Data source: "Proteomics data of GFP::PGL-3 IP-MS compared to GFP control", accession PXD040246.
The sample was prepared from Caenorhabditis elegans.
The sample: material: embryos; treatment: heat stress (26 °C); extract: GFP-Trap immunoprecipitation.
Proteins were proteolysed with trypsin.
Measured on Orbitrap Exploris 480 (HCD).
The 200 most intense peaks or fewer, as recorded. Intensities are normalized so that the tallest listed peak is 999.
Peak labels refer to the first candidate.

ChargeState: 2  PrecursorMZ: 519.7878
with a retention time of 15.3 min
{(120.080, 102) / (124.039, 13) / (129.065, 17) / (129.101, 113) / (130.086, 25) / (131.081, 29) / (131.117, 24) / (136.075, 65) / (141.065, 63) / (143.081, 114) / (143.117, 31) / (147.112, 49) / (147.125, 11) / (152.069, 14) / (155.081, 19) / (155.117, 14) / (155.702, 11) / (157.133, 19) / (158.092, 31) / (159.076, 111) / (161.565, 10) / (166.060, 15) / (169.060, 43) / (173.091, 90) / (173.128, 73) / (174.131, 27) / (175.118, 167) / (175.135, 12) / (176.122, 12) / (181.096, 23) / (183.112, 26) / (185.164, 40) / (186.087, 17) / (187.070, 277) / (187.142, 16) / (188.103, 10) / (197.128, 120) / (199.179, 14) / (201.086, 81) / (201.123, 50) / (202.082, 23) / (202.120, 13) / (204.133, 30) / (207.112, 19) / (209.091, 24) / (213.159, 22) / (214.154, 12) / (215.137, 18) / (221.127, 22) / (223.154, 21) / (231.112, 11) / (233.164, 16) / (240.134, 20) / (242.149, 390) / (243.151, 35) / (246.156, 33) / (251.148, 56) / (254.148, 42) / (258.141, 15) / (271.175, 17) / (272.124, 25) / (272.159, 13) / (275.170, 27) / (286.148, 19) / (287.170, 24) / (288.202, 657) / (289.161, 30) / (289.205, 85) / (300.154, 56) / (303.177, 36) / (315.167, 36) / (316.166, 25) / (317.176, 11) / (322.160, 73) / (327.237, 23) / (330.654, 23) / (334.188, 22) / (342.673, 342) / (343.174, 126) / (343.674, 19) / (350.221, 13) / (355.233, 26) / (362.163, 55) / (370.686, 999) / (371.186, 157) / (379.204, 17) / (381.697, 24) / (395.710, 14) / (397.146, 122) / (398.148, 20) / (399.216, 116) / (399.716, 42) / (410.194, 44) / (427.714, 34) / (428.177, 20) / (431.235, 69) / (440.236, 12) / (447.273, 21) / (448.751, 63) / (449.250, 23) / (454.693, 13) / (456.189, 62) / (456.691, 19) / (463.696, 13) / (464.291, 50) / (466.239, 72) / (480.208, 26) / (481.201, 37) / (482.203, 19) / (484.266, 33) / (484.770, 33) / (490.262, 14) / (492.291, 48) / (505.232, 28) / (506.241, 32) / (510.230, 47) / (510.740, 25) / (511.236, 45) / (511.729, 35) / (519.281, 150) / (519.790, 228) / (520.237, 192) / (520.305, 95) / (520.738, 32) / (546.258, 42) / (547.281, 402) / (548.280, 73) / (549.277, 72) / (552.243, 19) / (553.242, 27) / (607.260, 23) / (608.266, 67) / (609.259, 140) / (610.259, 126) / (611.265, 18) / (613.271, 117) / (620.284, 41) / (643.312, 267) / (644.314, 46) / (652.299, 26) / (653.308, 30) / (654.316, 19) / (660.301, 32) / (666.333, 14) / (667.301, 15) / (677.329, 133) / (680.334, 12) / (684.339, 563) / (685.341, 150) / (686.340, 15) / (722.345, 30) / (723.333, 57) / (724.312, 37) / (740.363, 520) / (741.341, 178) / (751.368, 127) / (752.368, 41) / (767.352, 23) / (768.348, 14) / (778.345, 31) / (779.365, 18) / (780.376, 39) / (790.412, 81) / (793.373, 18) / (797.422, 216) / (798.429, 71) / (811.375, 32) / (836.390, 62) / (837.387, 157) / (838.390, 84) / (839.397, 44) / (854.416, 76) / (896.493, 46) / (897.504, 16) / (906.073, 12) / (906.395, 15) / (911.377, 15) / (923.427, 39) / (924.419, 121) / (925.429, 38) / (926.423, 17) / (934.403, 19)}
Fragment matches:
- b(2), 143.081
- y(1)-NH3, 158.092
- y(1), 175.118
- y(1) isotope, 176.122
- a(3), 214.154
- b(3), 242.149
- b(3) isotope, 243.151
- y(2)-NH3, 271.175
- y(2), 288.202
- y(2) isotope, 289.205
- a(4), 327.237
- y(6)^2, 342.673
- y(6)^2 isotope, 343.174
- y(6)^2 2nd isotope, 343.674
- b(4), 355.233
- int HGSD, 397.146
- int HGSD isotope, 398.148
- y(7)^2, 399.216
- y(7)^2 isotope, 399.716
- y(8)-NH3^2, 440.236
- y(8)^2, 448.751
- y(8)^2 isotope, 449.250
- y(9)^2, 484.266
- y(9)^2 isotope, 484.770
- y(4), 490.262
- b(5), 492.291
- y(5), 547.281
- y(5) isotope, 548.280
- y(6)-H2O, 666.333
- y(6), 684.339
- y(6) isotope, 685.341
- y(6) 2nd isotope, 686.340
- b(8), 751.368
- b(8) isotope, 752.368
- y(7), 797.422
- y(7) isotope, 798.429
- y(8), 896.493
- y(8) isotope, 897.504
Sequence: AAVIHGSDLR
Certainty: very high
Close rivals: none found
Chemical formula: C44H75N15O14
Calculated monoisotopic mass: 1037.5618 Da
Mass error: -0.7 ppm
Intensity explained: 34%
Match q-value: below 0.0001
Source protein: Sodium/potassium-transporting ATPase subunit alpha (eat-6, Q27461)
Taxon: Caenorhabditis elegans
Order not fixed by the main ion series: S7-D8